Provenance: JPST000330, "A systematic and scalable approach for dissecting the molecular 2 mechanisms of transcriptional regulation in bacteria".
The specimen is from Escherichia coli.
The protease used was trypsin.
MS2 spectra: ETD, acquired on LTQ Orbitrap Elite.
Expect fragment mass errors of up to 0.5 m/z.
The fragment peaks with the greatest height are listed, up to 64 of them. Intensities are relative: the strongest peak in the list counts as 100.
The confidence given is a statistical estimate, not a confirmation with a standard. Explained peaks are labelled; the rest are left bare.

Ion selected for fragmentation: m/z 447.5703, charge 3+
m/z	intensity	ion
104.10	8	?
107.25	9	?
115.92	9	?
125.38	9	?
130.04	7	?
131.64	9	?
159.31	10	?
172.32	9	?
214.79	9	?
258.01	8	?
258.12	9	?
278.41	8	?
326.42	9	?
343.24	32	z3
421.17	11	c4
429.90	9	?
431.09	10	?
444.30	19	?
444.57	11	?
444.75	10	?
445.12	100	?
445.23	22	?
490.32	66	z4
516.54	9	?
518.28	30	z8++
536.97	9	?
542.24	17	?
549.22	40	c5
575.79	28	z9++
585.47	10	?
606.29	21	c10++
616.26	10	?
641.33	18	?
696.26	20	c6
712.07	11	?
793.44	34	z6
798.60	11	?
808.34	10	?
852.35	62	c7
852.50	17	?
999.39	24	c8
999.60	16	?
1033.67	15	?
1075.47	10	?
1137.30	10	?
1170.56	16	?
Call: SSDNQFRFVLK 99%
Formula: C60H93N17O18
Calculated mass: 1339.6884 Da
Error: +0.5 ppm
Residues the ladder does not order: V9-L10